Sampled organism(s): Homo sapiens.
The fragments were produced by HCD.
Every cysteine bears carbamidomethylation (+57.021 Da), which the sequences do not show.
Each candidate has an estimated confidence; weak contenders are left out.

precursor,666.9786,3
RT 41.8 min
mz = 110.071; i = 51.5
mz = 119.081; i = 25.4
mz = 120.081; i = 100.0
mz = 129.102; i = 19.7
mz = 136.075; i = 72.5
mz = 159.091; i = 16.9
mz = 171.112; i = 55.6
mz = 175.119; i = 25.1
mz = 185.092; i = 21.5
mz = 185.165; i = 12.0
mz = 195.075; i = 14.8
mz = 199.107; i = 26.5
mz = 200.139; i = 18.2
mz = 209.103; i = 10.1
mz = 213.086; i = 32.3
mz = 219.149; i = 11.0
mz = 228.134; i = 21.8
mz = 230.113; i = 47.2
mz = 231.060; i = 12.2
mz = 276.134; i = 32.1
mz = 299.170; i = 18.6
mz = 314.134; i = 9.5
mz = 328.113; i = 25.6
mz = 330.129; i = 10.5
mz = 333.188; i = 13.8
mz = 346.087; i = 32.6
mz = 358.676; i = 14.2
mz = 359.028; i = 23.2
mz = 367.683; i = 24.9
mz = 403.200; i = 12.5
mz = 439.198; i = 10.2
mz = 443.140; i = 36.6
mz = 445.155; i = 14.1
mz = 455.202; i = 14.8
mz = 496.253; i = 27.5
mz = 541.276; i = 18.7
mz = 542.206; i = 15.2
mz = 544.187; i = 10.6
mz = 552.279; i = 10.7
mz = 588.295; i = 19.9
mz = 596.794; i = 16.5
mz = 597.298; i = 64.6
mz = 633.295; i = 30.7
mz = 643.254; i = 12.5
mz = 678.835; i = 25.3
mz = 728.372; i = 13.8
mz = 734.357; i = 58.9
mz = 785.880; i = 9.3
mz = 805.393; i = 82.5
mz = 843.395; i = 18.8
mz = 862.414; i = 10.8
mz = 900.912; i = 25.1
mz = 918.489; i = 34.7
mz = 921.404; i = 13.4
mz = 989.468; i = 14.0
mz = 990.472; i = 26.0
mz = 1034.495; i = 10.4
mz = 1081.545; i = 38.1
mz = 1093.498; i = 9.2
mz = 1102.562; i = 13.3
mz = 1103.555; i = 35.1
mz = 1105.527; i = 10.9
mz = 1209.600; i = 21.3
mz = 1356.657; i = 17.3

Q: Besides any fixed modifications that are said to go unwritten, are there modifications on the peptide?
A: The answer is no.

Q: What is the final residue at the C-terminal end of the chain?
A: That is arginine (R).

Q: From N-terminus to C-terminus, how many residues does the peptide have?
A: It has 17 residues.

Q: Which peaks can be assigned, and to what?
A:
110.071 → Imm-H
120.081 → Imm-F
136.075 → Imm-Y
171.112 → a2
175.119 → y1
185.092 → int. PD-CO
199.107 → b2
209.103 → int. AH
213.086 → int. PD
231.060 → int. DD
276.134 → int. FQ
314.134 → b3
328.113 → int. PDD
330.129 → int. DDV
333.188 → y3
346.087 → int. DDD
358.676 → y6-H2O²⁺
367.683 → y6²⁺
403.200 → y7²⁺
439.198 → int. FQY
443.140 → int. PDDD
445.155 → int. DDDV
496.253 → y4
541.276 → y9²⁺
542.206 → int. PDDDV
544.187 → b5
552.279 → int. FQYL
596.794 → y10-NH3²⁺
597.298 → y5
633.295 → y16³⁺
643.254 → b6
678.835 → y11²⁺
728.372 → y12²⁺
734.357 → y6
785.880 → y13²⁺
805.393 → y7
843.395 → y14²⁺
900.912 → y15²⁺
1081.545 → y9
1209.600 → y10
1356.657 → y11

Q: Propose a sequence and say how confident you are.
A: TPDDDVFQYLAHTYASR
Est. probability: 0.99